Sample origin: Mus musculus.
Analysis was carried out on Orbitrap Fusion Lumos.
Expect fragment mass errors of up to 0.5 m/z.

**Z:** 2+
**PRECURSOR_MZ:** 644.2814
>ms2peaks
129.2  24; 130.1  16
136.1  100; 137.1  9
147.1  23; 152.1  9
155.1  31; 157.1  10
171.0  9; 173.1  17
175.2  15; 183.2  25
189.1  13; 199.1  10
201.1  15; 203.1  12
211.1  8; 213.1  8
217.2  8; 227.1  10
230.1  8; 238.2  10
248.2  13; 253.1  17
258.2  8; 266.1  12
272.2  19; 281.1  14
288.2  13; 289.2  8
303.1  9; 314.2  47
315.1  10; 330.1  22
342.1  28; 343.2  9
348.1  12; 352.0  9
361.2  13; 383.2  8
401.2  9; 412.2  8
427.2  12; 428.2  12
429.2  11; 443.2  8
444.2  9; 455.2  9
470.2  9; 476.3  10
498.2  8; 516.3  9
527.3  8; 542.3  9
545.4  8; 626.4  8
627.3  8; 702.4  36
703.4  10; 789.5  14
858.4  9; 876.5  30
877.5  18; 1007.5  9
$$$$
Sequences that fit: {"S[Phospho]LMSSPEDLTK": "99%"}
PTMs: phosphorylation on S1
Monoisotopic mass: 1286.5465 Da
Precursor error: +1.3 ppm
Intensity explained: 37%
Cleavages seen: 9 of 10
Taxon: Mus musculus
Residues whose order the peaks leave open: S1-L2
Explained peaks:
y1-H2O: 129.2
y1: 147.1
b2-H3PO4: 183.2
y2-H2O: 230.1
y2: 248.2
a2: 253.1
b2: 281.1
y5++: 303.1
b3-H3PO4: 314.2
y3: 361.2
b4-H3PO4: 401.2
b3: 412.2
y4: 476.3
y6: 702.4
y6 13C: 703.4
y7: 789.5
y8-H2O: 858.4
y8: 876.5
y8 13C: 877.5
y9: 1007.5